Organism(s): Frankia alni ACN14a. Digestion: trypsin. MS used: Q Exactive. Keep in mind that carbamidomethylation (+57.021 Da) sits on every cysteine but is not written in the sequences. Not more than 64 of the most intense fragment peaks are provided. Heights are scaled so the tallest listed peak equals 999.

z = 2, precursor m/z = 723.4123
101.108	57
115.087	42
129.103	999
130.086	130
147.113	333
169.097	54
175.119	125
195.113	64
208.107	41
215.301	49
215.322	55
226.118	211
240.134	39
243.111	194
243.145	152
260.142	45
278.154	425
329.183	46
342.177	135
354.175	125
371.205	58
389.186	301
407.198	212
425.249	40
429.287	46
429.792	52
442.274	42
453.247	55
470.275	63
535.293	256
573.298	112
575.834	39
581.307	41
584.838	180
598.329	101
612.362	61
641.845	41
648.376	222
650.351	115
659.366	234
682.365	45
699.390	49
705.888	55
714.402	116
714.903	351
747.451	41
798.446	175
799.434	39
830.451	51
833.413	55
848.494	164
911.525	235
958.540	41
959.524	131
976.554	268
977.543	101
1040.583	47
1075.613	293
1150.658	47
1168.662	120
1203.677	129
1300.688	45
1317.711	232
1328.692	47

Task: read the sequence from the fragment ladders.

Precursor m/z 723.4123 at 2+ works out to 1444.810 Da neutral mass.

The y ions, taken from the C-terminus, build up from water plus a proton (19.018):
y1 147.113: +128.095 = K
y2 278.154: +131.041 = M
y3 407.198: +129.044 = E
y4 535.293: +128.095 = K
y5 648.376: +113.083 = L/I
y6 747.451: +99.075 = V
y7 848.494: +101.043 = T
y8 976.554: +128.060 = Q
y9 1075.613: +99.059 = V
y10 1203.677: +128.064 = Q
y11 1317.711: +114.034 = N
Subtract the last y ion from the whole peptide (MH+): 128.11 = K

b series, read from the N-terminus, starting from a proton (1.007):
b2 243.145: +242.138 = maybe E + L/I, or K + N; order not shown
b3 371.205: +128.060 = Q
b4 470.275: +99.070 = V
b5 598.329: +128.054 = Q
b6 699.390: +101.061 = T
b7 798.446: +99.056 = V
b8 911.525: +113.079 = L/I
b10 1168.662: +257.137 = maybe E + K, or R + T; order not shown
MH+ - H2O - last b ion: 259.14 = maybe K + M; order not shown

The match is the peptide KNQVQTVIKEMK. Its calculated mass is 1444.807 Da. Note that the steps do not separate L from I.

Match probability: 0.99
Interpreted peaks: [(147.11, "y1+"), (278.15, "y2+"), (407.20, "y3+"), (535.29, "y4+"), (648.38, "y5+"), (747.45, "y6+"), (848.49, "y7+"), (976.55, "y8+"), (1075.61, "y9+"), (1203.68, "y10+"), (1317.71, "y11+"), (659.37, "y11++"), (243.15, "b2+"), (371.21, "b3+"), (470.28, "b4+"), (598.33, "b5+"), (699.39, "b6+"), (798.45, "b7+"), (911.53, "b8+"), (1168.66, "b10+"), (584.84, "b10++"), (650.35, "b11++"), (129.10, "y1-H2O+"), (130.09, "y1-NH3+"), (260.14, "y2-H2O+"), (389.19, "y3-H2O+"), (958.54, "y8-H2O+"), (959.52, "y8-NH3+"), (1300.69, "y11-NH3+"), (226.12, "b2-NH3+"), (354.18, "b3-NH3+"), (453.25, "b4-NH3+"), (581.31, "b5-NH3+"), (682.37, "b6-NH3+"), (1150.66, "b10-H2O+"), (575.83, "b10-H2O++"), (641.85, "b11-NH3++"), (101.11, "a1+"), (714.40, "precursor-H2O++"), (714.90, "precursor-NH3++"), (243.11, "internal NQ"), (329.18, "internal VQT"), (342.18, "internal NQV")]